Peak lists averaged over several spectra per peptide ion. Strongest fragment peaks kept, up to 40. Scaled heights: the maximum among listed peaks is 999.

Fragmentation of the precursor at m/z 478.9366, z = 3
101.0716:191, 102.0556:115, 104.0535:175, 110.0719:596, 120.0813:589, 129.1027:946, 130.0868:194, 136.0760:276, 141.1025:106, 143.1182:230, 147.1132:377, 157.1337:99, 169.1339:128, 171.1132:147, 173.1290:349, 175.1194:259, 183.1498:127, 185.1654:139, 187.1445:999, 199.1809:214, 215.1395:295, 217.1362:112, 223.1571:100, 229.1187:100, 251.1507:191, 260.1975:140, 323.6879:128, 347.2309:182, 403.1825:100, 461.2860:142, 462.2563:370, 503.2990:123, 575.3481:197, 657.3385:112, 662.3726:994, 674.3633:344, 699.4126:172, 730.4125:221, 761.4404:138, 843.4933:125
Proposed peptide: GNKFVGAVSIDSLK
Confidence: confident, 99%
Mods: none | Molecular formula: C64H107N17O20 | From protein: Glycine betaine/proline betaine transport system ATP-binding protein ProV (proV, P14175) | Position in protein: 317-330 | Taxon: Escherichia coli | Residues whose order the peaks leave open: G1-A7, S9-I10
Peak assignments:
662.3726  y6
129.1027  y1-H2O
120.0813  immonium F
147.1132  y1
462.2563  y4
674.3633  b7
130.0868  y1-NH3
347.2309  y3
260.1975  y2
761.4404  y7
657.3385  b7-NH3
403.1825  int SIDS

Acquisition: This one is from Escherichia coli. Ion dissociation was performed by HCD.